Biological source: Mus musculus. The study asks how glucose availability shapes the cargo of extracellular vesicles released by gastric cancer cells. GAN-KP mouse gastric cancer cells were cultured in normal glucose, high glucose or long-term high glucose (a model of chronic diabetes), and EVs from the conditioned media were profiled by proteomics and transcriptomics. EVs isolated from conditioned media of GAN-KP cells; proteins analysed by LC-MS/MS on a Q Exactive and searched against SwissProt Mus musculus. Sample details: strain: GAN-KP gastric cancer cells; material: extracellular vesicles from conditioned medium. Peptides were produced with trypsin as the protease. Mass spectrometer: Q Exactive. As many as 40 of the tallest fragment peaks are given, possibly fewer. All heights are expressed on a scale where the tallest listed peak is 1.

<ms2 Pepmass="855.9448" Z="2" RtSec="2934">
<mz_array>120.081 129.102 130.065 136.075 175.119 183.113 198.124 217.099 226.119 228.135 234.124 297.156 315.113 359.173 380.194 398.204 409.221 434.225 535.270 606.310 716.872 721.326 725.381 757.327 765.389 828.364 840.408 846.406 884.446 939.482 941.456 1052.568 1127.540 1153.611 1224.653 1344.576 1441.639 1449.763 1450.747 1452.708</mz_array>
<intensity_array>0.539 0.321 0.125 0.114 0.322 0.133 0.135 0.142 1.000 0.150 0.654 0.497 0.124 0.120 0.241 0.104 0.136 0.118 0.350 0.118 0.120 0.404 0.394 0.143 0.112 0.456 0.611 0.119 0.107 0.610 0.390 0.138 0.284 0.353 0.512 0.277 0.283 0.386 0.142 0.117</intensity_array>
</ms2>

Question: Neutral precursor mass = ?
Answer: Result 1709.875 Da; calc: (m/z − 1.00728) × 2.

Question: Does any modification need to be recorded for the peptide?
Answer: The answer is no.

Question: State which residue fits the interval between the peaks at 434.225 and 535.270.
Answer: For a gap of 101.045, the match is threonine (T), with residue mass 101.048.

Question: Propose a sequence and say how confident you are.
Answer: NFPQATLVSFATTGEK - confident

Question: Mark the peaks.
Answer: F immonium (120.08) | y1-H2O (129.10) | int PQ-CO (198.12) | int PQ (226.12) | a2 (234.12) | int PQA (297.16) | b3 (359.17) | int PQAT (398.20) | y4 (434.23) | y5 (535.27) | y6 (606.31) | y14-NH3²⁺ (716.87) | y14²⁺ (725.38) | y8 (840.41) | y9 (939.48) | b9-NH3 (941.46) | y10 (1052.57) | y11 (1153.61) | y12 (1224.65) | y14 (1449.76)

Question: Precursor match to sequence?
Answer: Referenced to the computed m/z of 855.9385, the error is +7.4 ppm.